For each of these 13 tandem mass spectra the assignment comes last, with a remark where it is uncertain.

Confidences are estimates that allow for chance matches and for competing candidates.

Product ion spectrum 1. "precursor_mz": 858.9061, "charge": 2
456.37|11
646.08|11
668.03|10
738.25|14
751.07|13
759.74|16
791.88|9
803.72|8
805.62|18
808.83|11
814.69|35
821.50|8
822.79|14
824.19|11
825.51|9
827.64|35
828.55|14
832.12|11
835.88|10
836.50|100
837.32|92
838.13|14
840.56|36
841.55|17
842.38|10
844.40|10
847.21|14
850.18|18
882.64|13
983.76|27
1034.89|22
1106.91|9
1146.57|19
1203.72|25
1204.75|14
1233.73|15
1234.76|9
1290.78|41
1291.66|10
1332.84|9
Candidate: unidentified
Neutral mass: 1715.798 Da

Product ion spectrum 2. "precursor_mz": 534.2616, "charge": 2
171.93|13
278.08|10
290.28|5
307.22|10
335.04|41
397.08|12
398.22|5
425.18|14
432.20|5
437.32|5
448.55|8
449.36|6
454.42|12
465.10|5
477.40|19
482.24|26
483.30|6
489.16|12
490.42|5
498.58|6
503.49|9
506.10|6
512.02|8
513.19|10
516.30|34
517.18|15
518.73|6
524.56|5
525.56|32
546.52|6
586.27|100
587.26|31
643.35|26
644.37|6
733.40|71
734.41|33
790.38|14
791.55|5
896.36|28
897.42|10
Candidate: (cam)-GGYFPENVK [70%]
Neutral mass: 1066.509 Da
Interpreted peaks: {"y4": 489.16, "y5": 586.27, "y6": 733.40, "y7": 896.36, "y7^2": 448.55, "y8^2": 477.40, "b2": 171.93, "b3": 335.04, "b4": 482.24, "b4-NH3": 465.10, "p-H2O^2": 525.56, "b4 isotope": 483.30, "y5 isotope": 587.26, "y6 isotope": 734.41, "y7 isotope": 897.42}

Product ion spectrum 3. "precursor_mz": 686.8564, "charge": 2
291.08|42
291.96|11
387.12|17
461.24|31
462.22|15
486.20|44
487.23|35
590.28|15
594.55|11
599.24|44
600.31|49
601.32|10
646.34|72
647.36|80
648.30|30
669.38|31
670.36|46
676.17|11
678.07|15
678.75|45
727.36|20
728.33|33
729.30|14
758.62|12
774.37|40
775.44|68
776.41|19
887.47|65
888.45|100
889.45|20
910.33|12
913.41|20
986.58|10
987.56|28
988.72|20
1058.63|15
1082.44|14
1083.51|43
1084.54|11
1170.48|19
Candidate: N(deam)AEAVLQGQGLSGK [55%]
Neutral mass: 1371.698 Da
Interpreted peaks: {"y3": 291.08, "y5": 461.24, "y7": 646.34, "y8": 774.37, "y9": 887.47, "y10": 986.58, "b4": 387.12, "b5": 486.20, "b6": 599.24, "b7": 727.36, "b11": 1082.44, "p-H2O^2": 678.07}

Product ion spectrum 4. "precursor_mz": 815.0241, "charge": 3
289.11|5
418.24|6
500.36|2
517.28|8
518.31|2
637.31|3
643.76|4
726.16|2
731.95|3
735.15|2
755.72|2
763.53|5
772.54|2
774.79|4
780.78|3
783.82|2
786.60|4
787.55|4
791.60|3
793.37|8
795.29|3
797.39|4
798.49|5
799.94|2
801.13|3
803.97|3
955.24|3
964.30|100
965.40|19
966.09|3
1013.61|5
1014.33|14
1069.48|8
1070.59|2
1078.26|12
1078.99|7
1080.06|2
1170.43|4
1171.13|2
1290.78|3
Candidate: NC(pam)EVPEEPEDEDLVHPTYEK [40%]
Neutral mass: 2442.050 Da
Interpreted peaks: {"y5": 637.31, "y13^2": 786.60, "y16^2": 964.30, "y17^2": 1013.61, "y18^2": 1078.26, "b2": 289.11, "b3": 418.24, "b4": 517.28, "b4 isotope": 518.31}

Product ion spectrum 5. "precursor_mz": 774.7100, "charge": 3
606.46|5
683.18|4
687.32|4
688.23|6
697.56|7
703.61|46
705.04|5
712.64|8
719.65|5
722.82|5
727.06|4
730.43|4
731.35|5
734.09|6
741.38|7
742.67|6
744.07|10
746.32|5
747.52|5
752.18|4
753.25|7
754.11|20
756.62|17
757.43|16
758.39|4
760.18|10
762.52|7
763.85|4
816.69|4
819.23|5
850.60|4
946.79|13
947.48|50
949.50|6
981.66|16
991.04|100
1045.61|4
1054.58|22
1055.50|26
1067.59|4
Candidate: TIKSPC(pam)DSGYSYETIEKTTK [35%]
Neutral mass: 2321.108 Da
Interpreted peaks: {"y8": 949.50, "y13^2": 754.11, "y16^2": 946.79, "y18^2": 1054.58, "y18^3": 703.61, "b12^2": 687.32, "y17-H2O^2": 981.66}

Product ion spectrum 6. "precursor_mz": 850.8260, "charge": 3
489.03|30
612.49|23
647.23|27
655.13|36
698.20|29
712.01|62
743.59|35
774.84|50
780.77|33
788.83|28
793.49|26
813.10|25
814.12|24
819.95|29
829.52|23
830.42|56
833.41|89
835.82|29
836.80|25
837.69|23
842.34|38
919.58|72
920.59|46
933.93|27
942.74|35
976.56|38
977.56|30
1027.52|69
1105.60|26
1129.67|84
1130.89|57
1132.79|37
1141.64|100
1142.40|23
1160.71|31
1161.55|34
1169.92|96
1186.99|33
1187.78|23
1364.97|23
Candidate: none found
Neutral mass: 2549.456 Da

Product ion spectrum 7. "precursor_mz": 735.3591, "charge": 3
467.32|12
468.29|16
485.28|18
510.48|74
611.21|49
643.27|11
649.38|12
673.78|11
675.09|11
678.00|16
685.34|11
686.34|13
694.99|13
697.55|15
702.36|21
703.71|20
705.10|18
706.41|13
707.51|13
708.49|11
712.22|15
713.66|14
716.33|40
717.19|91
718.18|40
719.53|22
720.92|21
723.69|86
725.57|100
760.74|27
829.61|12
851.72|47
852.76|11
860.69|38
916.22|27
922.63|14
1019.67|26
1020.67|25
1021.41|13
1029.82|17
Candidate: EEDC(pam)HSPTSKPPKPDQPLK [35%]
Neutral mass: 2203.055 Da
Interpreted peaks: {"y4": 485.28, "y6": 697.55, "y8": 922.63, "y9": 1019.67, "y9^2": 510.48, "y13^2": 717.19, "y14^2": 760.74, "y16^3": 611.21, "b5": 685.34, "b15^2": 860.69, "y4-H2O": 467.32}

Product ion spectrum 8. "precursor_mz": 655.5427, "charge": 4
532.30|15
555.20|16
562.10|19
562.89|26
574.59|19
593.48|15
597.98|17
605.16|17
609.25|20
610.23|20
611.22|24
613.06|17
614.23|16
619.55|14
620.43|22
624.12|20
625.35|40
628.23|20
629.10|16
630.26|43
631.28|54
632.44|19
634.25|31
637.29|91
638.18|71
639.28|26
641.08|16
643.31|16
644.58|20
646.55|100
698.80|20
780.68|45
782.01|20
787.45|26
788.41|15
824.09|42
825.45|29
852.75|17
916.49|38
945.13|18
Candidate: HFGAEYKDMDSDYSGQGVDQLQK as its M+1 isotope [99%]
Explained intensity: 30%
Bond coverage: 7 of 22
Neutral mass: 2618.142 Da (M+1 peak)
Order not shown by the fragments: H1-D10, S11-D12, G15-Q16, D19-K23
Interpreted peaks: {"y5": 631.28, "y7": 787.45, "b10^2": 597.98, "b12^2": 698.80, "b13^2": 780.68, "b14^2": 824.09, "b16^2": 916.49, "b17^2": 945.13, "b17^3": 630.26, "y5 isotope": 632.44, "y7 isotope": 788.41}

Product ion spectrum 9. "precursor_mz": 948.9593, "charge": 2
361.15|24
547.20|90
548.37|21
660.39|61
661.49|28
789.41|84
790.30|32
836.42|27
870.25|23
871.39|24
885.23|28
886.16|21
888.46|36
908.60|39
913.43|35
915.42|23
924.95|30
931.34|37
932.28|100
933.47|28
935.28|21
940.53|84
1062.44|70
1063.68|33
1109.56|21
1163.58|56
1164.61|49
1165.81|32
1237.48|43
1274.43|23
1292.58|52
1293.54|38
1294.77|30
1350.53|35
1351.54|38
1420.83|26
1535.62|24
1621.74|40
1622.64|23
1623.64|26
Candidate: KFSNQETC(pam)VEIGESVR [90%]
Error: -0.4 ppm
Explained intensity: 60%
Bond coverage: 12 of 15
Neutral mass: 1895.904 Da
Order not shown by the fragments: S3-N4, G12-E13, V15-R16
Interpreted peaks: {"y3": 361.15, "y5": 547.20, "y6": 660.39, "y7": 789.41, "y8": 888.46, "y9": 1062.44, "y10": 1163.58, "y11": 1292.58, "y12": 1420.83, "y14": 1621.74, "y15^2": 885.23, "b10": 1237.48, "b11": 1350.53, "b14": 1623.64, "y8-NH3": 871.39, "y5 isotope": 548.37, "y6 isotope": 661.49, "y7 isotope": 790.30, "y10 isotope": 1164.61, "y11 isotope": 1293.54, "b11 isotope": 1351.54, "y14 isotope": 1622.64}

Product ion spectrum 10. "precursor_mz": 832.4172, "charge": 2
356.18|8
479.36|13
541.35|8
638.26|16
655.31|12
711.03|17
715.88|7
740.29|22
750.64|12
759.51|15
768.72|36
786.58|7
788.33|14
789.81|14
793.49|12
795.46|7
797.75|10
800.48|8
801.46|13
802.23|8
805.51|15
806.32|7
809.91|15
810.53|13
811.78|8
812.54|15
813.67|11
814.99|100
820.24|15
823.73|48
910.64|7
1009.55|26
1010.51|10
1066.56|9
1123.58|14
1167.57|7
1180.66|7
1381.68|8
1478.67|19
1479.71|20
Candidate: (cam)-KPEENPASKFSSASK [85%]
Error: -0.9 ppm
Explained intensity: 36%
Bond coverage: 7 of 14
Neutral mass: 1662.820 Da
Order not shown by the fragments: P6-F10, S11-A13
Interpreted peaks: {"y5": 479.36, "y10": 1009.55, "y11": 1123.58, "y13": 1381.68, "y14": 1478.67, "b4": 541.35, "b5": 655.31, "b13^2": 715.88, "b14^2": 759.51, "b5-NH3": 638.26, "b10-H2O": 1167.57, "a7": 795.46, "p-H2O^2": 823.73, "y10 isotope": 1010.51, "y14 isotope": 1479.71}

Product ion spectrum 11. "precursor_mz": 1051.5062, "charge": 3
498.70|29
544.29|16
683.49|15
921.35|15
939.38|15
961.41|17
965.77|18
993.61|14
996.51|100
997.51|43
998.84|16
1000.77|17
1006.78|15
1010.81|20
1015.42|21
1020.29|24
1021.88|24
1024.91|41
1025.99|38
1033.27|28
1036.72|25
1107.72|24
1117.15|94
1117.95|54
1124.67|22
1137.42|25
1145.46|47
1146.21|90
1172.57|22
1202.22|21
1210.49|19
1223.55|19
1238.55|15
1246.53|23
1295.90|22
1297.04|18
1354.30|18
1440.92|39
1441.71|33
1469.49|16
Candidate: (cam)-SQSSDTEQPSPTSGGGKVAAVQPPEEGPSRK [30%]
Neutral mass: 3151.497 Da
Interpreted peaks: {"y5": 544.29, "y9": 996.51, "y9^2": 498.70, "y10": 1124.67, "y11": 1223.55, "y13^2": 683.49, "y21^2": 1024.91, "y23^2": 1117.15, "y29^2": 1440.92, "b20^2": 965.77, "b21^2": 1015.42, "y9 isotope": 997.51}

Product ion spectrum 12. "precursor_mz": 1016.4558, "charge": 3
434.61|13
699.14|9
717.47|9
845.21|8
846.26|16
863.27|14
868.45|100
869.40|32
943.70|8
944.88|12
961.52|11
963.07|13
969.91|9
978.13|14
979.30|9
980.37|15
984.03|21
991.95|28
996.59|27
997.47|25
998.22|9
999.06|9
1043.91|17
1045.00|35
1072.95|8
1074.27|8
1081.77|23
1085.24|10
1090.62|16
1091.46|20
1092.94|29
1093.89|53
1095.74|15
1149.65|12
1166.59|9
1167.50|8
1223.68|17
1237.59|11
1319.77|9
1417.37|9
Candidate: SQSSDTEQPS(ph)PTSGGGKVAAVQPPEEGPSR [35%] or SQSSDTEQPSPTS(ph)GGGKVAAVQPPEEGPSR [15%]
Neutral mass: 3046.346 Da
Interpreted peaks (best match): {"y8": 868.45, "y9": 996.59, "y10": 1095.74, "y11": 1166.59, "y12": 1237.59, "y22^2": 1092.94, "y28^3": 944.88, "b8": 863.27, "b22^2": 1090.62, "y11-NH3": 1149.65, "y13-NH3": 1319.77, "b8-H2O": 845.21, "b8-NH3": 846.26, "b22-H2O^2": 1081.77, "p-H3PO4^3": 984.03, "y8 isotope": 869.40, "y11 isotope": 1167.50}

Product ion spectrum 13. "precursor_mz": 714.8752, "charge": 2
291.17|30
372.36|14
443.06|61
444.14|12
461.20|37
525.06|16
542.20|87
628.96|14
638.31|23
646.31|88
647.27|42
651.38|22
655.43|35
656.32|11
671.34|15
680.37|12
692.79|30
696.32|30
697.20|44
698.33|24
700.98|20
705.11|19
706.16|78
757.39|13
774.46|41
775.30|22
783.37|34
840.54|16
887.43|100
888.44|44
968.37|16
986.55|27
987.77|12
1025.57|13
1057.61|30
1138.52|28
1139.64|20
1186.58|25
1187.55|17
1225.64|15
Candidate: (cam)-NAEAVLQGQGLSGK [75%]
Neutral mass: 1427.736 Da
Interpreted peaks: {"y3": 291.17, "y5": 461.20, "y7": 646.31, "y8": 774.46, "y9": 887.43, "y10": 986.55, "y11": 1057.61, "y12": 1186.58, "b4": 443.06, "b5": 542.20, "b6": 655.43, "b7": 783.37, "b9": 968.37, "b10": 1025.57, "b11": 1138.52, "b12": 1225.64, "y8-NH3": 757.39, "b5-NH3": 525.06, "b6-NH3": 638.31, "p-H2O^2": 706.16, "b4 isotope": 444.14, "y7 isotope": 647.27, "b6 isotope": 656.32, "y8 isotope": 775.30, "y9 isotope": 888.44, "b11 isotope": 1139.64, "y12 isotope": 1187.55}

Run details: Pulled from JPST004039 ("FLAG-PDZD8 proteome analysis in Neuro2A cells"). The sample material stems from Mus musculus. Protease used: trypsin. Instrument used: LTQ Orbitrap. Low-resolution MS/MS; allow 0.5 m/z on fragment masses.